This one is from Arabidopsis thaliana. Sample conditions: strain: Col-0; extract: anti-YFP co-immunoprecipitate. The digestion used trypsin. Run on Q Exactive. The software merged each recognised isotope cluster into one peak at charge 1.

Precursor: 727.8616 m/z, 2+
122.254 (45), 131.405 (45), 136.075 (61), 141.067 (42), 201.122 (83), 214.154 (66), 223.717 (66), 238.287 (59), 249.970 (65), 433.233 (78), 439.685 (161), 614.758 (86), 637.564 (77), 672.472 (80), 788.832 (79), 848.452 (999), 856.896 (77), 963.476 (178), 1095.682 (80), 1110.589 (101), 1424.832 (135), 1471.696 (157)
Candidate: LSAGYDPALEFGSK
Probability: 60%
Labelled peaks:
m/z 136.075: imm. Y
m/z 201.122: b2+
m/z 848.452: y8+
m/z 963.476: y9+